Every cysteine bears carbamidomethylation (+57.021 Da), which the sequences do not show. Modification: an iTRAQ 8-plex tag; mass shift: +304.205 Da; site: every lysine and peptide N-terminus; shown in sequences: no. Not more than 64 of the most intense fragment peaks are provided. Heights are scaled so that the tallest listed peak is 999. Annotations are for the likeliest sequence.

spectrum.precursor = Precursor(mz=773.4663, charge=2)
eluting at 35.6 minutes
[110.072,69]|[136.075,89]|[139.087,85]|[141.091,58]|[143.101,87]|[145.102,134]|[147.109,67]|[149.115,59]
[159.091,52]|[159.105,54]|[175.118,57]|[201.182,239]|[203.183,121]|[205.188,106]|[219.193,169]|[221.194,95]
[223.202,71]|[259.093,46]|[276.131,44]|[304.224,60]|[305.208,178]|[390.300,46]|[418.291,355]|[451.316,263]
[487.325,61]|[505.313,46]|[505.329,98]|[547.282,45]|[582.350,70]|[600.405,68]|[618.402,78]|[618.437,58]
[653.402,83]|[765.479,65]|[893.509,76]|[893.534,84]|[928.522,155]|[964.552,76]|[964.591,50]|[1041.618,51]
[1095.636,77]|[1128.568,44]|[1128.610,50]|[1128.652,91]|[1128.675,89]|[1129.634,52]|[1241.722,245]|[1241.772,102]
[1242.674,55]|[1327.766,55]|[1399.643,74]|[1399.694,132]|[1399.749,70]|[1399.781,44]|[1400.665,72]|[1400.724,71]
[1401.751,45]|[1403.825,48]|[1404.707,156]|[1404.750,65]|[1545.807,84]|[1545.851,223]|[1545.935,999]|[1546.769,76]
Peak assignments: y1 +K at 451.316, y2 +M at 582.350, y3 +A at 653.402, y5 +FQ at 928.522, y6 +L at 1041.618, y7 +S at 1128.652, b1 +I at 418.291, b2 +S at 505.329, b3 +L at 618.402, b4 +F at 765.479, b5 +Q at 893.534, b6 +A at 964.591, b7 +M at 1095.636, b2-18 at 487.325, b3-18 at 600.405, a1 at 390.300, p at 1545.935
Sequence: ISLFQAMK
ID confidence: almost certain
Modifications: only the fixed ones
Formula: C57[13C]14H120N16[15N]2O17S
Theoretical neutral mass: 1544.9210 Da
Backbone bonds with an ion: 7 of 7
Stretches of unproven order: none

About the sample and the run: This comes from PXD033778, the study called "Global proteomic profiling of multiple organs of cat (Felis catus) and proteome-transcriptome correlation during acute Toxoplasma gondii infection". The sample was taken from Felis catus. Experimental condition: time: 7 days post-infection. Digestion of the proteins employed trypsin. Measured on TripleTOF 5600.